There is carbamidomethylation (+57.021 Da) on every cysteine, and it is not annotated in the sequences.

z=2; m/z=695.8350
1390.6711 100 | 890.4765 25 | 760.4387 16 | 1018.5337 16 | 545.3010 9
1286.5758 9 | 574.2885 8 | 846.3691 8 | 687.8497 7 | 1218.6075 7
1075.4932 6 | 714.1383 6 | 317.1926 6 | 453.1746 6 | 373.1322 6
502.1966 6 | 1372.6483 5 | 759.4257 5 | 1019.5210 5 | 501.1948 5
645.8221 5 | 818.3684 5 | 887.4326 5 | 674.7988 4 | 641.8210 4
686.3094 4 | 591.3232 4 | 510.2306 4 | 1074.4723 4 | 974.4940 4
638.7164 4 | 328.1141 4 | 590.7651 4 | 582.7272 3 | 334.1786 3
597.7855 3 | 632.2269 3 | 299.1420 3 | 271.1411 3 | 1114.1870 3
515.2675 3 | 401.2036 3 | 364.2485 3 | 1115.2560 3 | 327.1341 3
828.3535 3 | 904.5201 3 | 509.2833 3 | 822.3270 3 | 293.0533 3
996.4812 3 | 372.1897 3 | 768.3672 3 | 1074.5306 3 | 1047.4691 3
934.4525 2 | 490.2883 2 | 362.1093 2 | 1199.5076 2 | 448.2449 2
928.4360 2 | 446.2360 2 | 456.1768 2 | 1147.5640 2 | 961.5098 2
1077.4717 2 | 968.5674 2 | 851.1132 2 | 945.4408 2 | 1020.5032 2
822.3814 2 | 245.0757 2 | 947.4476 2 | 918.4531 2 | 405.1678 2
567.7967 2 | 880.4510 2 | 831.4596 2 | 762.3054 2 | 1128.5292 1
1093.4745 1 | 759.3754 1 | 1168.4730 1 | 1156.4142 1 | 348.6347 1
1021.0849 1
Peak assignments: 317.19 (y3+ +AAR) | 446.24 (y4+ +E) | 545.30 (y5+ +V) | 759.43 (y6+ +K(hib)) | 890.48 (y7+ +M) | 961.51 (y8+ +A) | 1018.53 (y9+ +G) | 1147.56 (y10+ +E) | 574.29 (y10++) | 1218.61 (y11+ +A) | 373.13 (b4+) | 501.19 (b6+ +GA) | 632.23 (b7+ +M) | 846.37 (b8+ +K(hib)) | 945.44 (b9+ +V) | 1074.47 (b10+ +E) | 828.35 (b8-H2O+) | 1199.51 (b12-NH3+) | 818.37 (a8+)
Candidates: {"GDAEGAMK(hib)VEAAR": "fairly confident, 90%"}
PTMs: hydroxyisobutyrylation on K8
Formula: C56H95N17O22S
Theoretical neutral mass: 1389.6558 Da
Precursor error: -0.3 ppm
Explained intensity: 27%
Cleavages seen: 9 of 12
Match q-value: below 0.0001
Precursor neutral mass: 1389.655 Da
Order not shown by the fragments: G1-D2, A11-R13

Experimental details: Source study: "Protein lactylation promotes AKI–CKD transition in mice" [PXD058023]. Species sampled: Mus musculus. Sample conditions: material: kidney. Proteins were subjected to digestion with trypsin. MS instrument: timsTOF Pro. The peak lists were processed by MaxQuant, which moves fragments of known charge to their 1+ m/z.